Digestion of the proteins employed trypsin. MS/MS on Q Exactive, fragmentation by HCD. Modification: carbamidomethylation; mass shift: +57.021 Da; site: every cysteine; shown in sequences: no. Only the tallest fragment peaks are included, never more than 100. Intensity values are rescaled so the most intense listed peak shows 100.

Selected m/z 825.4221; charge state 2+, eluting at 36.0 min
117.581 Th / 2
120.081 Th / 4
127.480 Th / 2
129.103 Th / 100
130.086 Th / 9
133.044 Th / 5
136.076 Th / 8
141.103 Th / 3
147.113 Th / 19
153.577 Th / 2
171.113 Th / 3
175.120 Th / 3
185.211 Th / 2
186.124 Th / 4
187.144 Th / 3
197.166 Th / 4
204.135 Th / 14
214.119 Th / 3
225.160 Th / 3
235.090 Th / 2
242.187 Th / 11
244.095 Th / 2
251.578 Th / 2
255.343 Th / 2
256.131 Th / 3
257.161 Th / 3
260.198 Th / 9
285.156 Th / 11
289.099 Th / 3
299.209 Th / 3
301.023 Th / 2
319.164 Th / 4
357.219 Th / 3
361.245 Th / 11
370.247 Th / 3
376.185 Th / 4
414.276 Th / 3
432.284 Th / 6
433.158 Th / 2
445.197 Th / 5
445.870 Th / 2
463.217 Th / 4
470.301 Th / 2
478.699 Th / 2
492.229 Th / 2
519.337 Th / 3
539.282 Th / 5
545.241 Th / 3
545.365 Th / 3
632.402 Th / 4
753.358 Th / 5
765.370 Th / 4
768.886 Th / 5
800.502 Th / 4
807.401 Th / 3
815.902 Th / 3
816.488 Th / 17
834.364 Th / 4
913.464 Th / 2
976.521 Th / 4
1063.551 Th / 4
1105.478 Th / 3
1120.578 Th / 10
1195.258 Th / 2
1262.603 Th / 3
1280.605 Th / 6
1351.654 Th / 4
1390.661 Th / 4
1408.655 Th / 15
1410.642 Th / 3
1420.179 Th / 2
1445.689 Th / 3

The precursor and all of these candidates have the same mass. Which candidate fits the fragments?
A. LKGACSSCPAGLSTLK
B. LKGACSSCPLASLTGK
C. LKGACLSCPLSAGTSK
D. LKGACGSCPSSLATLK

Answer: D, LKGACGSCPSSLATLK.

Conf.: 0.99
Annotation: 129.103 y_1-H2O, 130.086 y_1-NH3, 133.044 C(cam) immonium, 147.113 y_1, 225.160 b_2-NH3, 242.187 b_2, 257.161 int(KGA), 260.198 y_2, 289.099 int(GAC), 299.209 b_3, 361.245 y_3, 370.247 b_4, 414.276 y_4-H2O, 432.284 y_4, 545.365 y_5, 632.402 y_6, 768.886 y_15 2+, 816.488 y_8, 834.364 b_8, 976.521 y_9, 1063.551 y_10, 1105.478 b_11, 1120.578 y_11, 1262.603 y_12-H2O, 1280.605 y_12, 1351.654 y_13, 1390.661 b_14, 1408.655 y_14